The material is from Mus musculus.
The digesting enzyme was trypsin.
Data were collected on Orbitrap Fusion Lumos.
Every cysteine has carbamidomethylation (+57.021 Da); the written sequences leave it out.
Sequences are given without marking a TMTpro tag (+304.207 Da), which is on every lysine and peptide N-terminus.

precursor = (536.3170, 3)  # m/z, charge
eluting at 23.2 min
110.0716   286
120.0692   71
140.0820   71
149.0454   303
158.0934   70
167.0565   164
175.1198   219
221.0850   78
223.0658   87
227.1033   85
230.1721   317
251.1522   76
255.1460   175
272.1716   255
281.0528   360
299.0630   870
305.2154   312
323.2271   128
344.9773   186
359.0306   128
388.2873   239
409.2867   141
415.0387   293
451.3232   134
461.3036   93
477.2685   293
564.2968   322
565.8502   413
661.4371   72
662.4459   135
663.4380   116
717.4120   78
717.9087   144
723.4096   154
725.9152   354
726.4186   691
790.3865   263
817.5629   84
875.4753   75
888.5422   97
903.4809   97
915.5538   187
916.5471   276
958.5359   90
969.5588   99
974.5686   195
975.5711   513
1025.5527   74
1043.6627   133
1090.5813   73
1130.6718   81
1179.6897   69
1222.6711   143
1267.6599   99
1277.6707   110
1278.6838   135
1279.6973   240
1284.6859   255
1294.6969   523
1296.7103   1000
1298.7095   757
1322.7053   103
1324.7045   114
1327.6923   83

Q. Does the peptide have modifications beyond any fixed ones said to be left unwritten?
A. Nope.

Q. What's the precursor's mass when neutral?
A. Evaluating 3 × (m/z − 1.00728) gives 1605.929 Da.

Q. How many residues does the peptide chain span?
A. 9 residues long.

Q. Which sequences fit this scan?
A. GDSPELKPR (0.90)

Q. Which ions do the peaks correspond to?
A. 158.0934 is y1-NH3, 175.1198 is y1, 255.1460 is y2-NH3, 272.1716 is y2, 305.2154 is tag ion, 409.2867 is y4 2+, 477.2685 is b2, 564.2968 is b3, 565.8502 is y7 2+, 790.3865 is b5, 817.5629 is y4, 903.4809 is b6, 1043.6627 is y6, 1130.6718 is y7

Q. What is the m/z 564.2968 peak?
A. mz=564.2968; ion=b3; description=the first 3 residues (GDS), charge 1+

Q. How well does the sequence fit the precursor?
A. Against the calculated m/z of 536.3185, the error is -2.7 ppm.

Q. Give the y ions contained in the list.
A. y1, y2, y4, y6 and y7.